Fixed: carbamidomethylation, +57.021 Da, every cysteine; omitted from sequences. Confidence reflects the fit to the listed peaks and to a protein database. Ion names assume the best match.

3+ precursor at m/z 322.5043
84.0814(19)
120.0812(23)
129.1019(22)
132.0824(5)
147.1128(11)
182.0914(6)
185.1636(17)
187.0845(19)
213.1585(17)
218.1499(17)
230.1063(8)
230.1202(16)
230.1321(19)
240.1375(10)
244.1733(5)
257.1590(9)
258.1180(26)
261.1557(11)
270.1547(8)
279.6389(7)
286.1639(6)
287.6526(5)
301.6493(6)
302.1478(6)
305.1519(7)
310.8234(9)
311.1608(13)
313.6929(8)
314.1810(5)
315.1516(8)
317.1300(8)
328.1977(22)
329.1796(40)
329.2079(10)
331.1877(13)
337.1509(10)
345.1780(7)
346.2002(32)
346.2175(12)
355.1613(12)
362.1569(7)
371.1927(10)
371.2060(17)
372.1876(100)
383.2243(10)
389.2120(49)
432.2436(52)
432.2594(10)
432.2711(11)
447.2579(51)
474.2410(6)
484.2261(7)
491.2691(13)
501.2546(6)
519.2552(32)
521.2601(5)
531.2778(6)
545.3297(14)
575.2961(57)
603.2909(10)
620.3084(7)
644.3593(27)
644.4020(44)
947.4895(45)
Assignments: 147.1128 (y1); 218.1499 (y2); 447.2579 (y4); 257.1590 (b2); 372.1876 (b3); 519.2552 (b4); 620.3084 (b5); 129.1019 (y1-H2O); 328.1977 (y3-H2O); 329.1796 (y3-NH3); 240.1375 (b2-NH3); 355.1613 (b3-NH3); 301.6493 (b5-H2O^2); 84.0814 (imm. K-NH3); 120.0812 (imm. F)
Rank 1: KQDFTQAK 0.99
Modifications: none
Calculated monoisotopic mass: 964.4978 Da
Mass error: -7.0 ppm
Explained intensity: 34%
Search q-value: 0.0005
Observed mass: 964.491 Da
Stretches of unproven order: K1-Q2

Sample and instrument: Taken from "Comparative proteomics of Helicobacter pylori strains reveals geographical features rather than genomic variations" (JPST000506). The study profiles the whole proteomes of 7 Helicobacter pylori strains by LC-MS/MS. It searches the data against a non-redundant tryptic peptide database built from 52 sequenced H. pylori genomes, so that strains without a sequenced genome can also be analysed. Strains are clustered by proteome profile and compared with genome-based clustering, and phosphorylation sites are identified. The proteins underwent trypsin digestion.